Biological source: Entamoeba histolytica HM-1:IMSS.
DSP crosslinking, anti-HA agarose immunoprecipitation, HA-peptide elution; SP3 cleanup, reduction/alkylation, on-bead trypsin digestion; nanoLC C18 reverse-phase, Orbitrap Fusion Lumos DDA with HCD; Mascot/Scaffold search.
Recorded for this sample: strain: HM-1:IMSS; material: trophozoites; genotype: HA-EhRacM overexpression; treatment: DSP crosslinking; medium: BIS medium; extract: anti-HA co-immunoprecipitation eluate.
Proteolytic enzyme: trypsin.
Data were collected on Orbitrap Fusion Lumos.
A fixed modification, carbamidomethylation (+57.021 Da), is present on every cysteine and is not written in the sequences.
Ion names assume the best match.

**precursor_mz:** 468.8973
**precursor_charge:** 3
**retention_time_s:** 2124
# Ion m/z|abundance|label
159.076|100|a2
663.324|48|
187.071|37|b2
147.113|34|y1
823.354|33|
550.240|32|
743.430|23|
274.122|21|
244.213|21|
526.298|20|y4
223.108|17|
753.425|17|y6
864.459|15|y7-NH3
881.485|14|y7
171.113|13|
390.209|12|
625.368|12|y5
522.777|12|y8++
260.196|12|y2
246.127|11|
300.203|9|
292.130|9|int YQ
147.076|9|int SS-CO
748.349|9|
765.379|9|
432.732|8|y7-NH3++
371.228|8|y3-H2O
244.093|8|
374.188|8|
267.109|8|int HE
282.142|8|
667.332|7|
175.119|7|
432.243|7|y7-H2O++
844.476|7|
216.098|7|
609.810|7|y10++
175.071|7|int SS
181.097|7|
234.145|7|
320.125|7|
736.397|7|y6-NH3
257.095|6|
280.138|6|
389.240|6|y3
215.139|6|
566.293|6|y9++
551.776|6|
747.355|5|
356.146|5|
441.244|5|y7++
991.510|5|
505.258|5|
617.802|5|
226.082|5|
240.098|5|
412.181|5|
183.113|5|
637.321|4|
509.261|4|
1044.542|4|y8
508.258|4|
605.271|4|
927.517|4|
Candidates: {"DASSYQQVHELK": "very strong"}
PTMs: none | Formula: C60H93N17O22 | Calculated mass: 1403.6681 Da | Precursor mass error: +1.4 ppm | Cleavages seen: 10 of 11 | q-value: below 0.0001 | Protein's organism: Entamoeba histolytica